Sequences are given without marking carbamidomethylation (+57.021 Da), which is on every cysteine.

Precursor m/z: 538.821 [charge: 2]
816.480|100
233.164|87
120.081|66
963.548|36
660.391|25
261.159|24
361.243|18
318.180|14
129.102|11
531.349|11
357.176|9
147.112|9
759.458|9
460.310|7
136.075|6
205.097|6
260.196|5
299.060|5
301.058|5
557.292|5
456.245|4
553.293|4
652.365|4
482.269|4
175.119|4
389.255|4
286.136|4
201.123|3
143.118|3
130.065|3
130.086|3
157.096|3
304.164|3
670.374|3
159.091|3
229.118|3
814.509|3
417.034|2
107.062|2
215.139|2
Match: IFGVEAVTLK 0.99
Mods: none | Chemical formula: C51H85N11O14 | Calculated monoisotopic mass: 1075.6277 Da | Explained intensity: 88% | Cleavages seen: 9 of 9 | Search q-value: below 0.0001 | Species: Marchantia polymorpha | Precursor neutral mass: 1075.627 Da
Assignments: Imm-F 120.08, y1-H2O 129.10, y1-NH3 130.09, y1 147.11, internal GV 157.10, internal VT 201.12, internal FG 205.10, internal TL 215.14, internal VE 229.12, a2 233.16, y2 260.20, b2 261.16, internal GVE 286.14, internal FGV 304.16, b3 318.18, internal GVEA 357.18, y3 361.24, y4 460.31, y5 531.35, y6 660.39, y7 759.46, y8 816.48, y9 963.55

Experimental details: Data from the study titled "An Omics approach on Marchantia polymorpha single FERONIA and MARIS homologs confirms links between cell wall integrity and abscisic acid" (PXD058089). Species of origin: Marchantia polymorpha. Thalli with rhizoids ground, urea/DTT extraction, chloroform-methanol precipitation, trypsin digest; pooled library SCX StageTip fractionation; EASY-nLC 1200 C18 nanoLC, Q Exactive Plus, data-dependent Top15 HCD. Sample conditions: run type: fraction series; material: thallus with rhizoids; pooled conditions: Tak-1, Tak-2, Mpfer-1, Mpmri-1; extract: strong cation exchange fractionation; fraction: SCX fraction 8. The digest was prepared with trypsin. MS/MS on Q Exactive Plus, fragmentation by HCD.